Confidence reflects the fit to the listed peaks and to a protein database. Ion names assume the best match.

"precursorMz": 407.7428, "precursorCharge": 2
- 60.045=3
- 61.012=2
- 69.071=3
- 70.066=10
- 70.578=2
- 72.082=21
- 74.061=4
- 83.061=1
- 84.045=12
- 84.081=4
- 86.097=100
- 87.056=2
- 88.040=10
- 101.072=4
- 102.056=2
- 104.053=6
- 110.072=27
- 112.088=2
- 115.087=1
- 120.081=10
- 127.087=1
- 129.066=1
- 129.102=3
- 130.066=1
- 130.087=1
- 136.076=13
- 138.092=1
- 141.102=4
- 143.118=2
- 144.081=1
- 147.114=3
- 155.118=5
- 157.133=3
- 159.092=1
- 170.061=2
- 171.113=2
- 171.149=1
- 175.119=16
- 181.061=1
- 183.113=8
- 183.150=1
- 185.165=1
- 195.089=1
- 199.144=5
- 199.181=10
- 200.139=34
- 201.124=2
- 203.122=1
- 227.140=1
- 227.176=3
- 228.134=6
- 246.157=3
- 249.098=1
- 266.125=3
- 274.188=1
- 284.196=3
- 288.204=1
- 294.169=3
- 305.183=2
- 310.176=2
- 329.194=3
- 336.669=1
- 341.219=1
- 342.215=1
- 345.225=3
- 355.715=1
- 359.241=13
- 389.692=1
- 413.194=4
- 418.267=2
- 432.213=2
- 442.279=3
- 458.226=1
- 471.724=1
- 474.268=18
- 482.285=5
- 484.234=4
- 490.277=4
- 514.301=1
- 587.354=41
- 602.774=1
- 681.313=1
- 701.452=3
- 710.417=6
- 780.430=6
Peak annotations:
175.119 y1 +R
246.157 y2 +A
359.241 y3 +I
474.268 y4 +D
587.354 y5 +L
228.134 b2 +NL
341.219 b3 +L
342.215 y3-NH3
87.056 a1
200.139 a2
199.181 int LL-CO
227.176 int LL
86.097 immonium L/I
88.040 immonium D
112.088 immonium R-NH3
Peptide call: NLLDIAR, 0.60; something else, 0.40

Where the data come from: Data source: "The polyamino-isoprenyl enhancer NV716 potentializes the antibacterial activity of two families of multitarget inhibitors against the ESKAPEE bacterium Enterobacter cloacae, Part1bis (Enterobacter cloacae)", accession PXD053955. The sample was taken from Enterobacter cloacae. Sample details: strain: ATCC 23355; material: cell lysate; extract: streptavidin enrichment of click-labelled proteins. Proteolysis: trypsin. The mass spectrometer used for acquisition was Q Exactive Plus. Fragment m/z values are singly charged equivalents where a charge could be assigned, and as recorded otherwise.